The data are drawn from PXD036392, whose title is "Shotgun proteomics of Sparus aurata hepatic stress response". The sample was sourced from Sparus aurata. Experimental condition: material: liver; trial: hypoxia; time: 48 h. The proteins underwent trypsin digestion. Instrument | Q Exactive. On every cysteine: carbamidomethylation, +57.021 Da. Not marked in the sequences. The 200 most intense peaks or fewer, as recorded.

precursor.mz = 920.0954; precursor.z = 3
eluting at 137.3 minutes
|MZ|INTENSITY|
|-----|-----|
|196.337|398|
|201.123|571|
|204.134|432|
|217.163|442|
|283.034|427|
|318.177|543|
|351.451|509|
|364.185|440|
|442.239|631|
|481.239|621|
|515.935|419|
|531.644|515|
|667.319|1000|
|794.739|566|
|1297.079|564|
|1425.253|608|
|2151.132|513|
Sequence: LSYITLDTDDIDPEGNETVWYNGK
Chance of being right: 0.90
Competing matches: none
Mods: none
Precursor mass error: -0.5 ppm
Matched intensity: 39%
From protein: Dimethylglycine dehydrogenase, mitochondrial (DMGDH, A0A671VKX2)
Observed mass: 2757.264 Da
Stretches of unproven order: L1-S2, I4-V19, G23-K24
Peak identities:
* 204.134 = y2
* 318.177 = y3
* 481.239 = y4
* 667.319 = y5
* 201.123 = b2
* 364.185 = b3